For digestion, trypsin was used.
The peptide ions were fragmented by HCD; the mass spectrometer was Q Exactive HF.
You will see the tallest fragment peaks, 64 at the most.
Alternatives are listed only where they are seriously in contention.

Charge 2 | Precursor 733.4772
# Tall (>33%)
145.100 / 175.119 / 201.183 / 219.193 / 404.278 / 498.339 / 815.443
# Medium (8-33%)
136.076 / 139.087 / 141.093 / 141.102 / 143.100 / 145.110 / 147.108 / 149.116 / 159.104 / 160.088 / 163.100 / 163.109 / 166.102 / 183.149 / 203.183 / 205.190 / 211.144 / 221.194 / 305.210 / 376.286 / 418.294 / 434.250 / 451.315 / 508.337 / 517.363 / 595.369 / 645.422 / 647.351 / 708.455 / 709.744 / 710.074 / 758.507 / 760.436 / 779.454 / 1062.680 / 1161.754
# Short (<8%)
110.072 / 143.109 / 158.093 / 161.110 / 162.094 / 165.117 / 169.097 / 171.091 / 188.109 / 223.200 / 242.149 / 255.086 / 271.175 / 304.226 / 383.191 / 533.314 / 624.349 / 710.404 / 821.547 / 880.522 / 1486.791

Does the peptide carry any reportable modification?
Yes, the following: an iTRAQ 8-plex tag on the N-terminus and an iTRAQ 8-plex tag on K8.

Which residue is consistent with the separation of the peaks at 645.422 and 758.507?
The spacing comes out at 113.085. That corresponds to leucine or isoleucine (L/I), residue mass 113.084.

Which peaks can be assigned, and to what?
451.315 (y1 +K(itraq8)); 508.337 (y2 +G); 595.369 (y3 +S); 708.455 (y4 +I); 821.547 (y5 +L); 1062.680 (y7 +LQ); 404.278 (b1 +(itraq8)-V); 517.363 (b2 +L); 645.422 (b3 +Q); 758.507 (b4 +L); 376.286 (a1); 305.210 (tag ion)

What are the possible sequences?
1. (itraq8)-VLQLISGK(itraq8) (confidence 0.99)

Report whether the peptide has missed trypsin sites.
Missed cleavages: none.

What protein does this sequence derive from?
Elongation factor EF-G (fus, B0JHL1), residues 598 to 605.

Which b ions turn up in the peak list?
b1, b2, b3 and b4.